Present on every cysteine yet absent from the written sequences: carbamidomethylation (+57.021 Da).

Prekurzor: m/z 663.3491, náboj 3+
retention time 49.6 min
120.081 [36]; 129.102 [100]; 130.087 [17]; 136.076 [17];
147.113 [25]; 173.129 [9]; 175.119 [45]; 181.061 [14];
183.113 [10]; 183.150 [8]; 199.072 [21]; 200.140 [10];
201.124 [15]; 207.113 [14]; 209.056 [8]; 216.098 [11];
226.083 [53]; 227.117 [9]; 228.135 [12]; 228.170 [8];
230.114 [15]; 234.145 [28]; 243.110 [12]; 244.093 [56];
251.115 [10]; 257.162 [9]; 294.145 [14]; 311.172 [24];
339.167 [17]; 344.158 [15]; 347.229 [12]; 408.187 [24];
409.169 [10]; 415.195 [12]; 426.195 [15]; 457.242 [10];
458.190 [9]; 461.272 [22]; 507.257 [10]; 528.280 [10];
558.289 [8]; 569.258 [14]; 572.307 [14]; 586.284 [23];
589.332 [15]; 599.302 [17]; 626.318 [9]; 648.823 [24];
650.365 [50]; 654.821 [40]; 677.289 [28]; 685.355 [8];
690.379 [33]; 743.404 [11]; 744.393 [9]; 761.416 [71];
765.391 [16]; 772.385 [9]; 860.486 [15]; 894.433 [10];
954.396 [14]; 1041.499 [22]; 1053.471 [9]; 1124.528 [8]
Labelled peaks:
ion	m/z
y1-H2O	129.102
y1-NH3	130.087
y1	147.113
a2	216.098
b2-H2O	226.083
y2	234.145
b2	244.093
b3-H2O	339.167
int(TQN)	344.158
y3	347.229
int(ATQN)	415.195
b4-H2O	426.195
int(KVDN)	457.242
int(VDNE)	458.190
y4	461.272
y5-NH3	572.307
y5	589.332
y6	690.379
y7-H2O	743.404
y7-NH3	744.393
y7	761.416
y8	860.486
Interpretation: ENISVKVDNEVATQNLSK
Confidence in the match: high, 99%
Close rivals: none close
Calculated mass: 1987.0222 Da | Mass error: +1.6 ppm | Bonds covered: 9 of 17 | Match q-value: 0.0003 | Source protein: UPF0033 domain-containing protein (TDE_0677, Q73PW8) | Residues: 29-46 | Taxon: Treponema denticola | Observed mass: 1987.025 Da

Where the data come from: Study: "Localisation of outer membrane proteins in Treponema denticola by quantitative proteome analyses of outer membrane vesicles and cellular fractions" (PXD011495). The sample was sourced from Treponema denticola ATCC 35405. Conditions of this sample: strain: ATCC 35405. Peptides were generated by digestion with trypsin. How were the spectra acquired? On Q Exactive, using HCD.